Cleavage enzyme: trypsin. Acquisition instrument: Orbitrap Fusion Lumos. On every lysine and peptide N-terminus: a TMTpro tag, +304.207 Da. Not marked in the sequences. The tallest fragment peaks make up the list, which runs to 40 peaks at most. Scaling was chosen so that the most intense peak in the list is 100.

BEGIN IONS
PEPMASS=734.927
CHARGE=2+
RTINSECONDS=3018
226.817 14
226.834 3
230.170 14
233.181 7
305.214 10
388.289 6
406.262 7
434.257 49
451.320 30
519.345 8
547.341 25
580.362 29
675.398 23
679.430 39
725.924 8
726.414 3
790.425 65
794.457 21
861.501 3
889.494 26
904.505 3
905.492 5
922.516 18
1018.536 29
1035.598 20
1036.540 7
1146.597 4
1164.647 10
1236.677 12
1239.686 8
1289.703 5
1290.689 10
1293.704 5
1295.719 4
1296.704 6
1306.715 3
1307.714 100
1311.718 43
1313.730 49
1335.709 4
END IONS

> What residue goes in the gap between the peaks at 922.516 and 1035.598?
Spacing 113.082 -> leucine or isoleucine (L/I), residue mass 113.084.

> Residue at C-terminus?
K, lysine.

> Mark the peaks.
451.320 (y1), 580.362 (y2), 679.430 (y3), 794.457 (y4), 922.516 (y5), 1035.598 (y6), 434.257 (b1), 547.341 (b2), 675.398 (b3), 790.425 (b4), 889.494 (b5), 1018.536 (b6), 904.505 (y5-H2O), 905.492 (y5-NH3), 406.262 (a1), 519.345 (a2), 861.501 (a5), 725.924 (prec-H2O 2+), 726.414 (prec-NH3 2+), 305.214 (whole tag)

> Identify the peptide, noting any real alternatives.
EIQDVEK
Assignment confidence: confident, 99%
Other possibilities: n/a

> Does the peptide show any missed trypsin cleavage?
There are none.

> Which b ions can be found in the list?
b1, b2, b3, b4, b5 and b6.

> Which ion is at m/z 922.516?
The ion observed at m/z 922.516 is y5. It represents the last 5 residues (QDVEK), charge 1+.

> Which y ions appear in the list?
y1, y2, y3, y4, y5 and y6.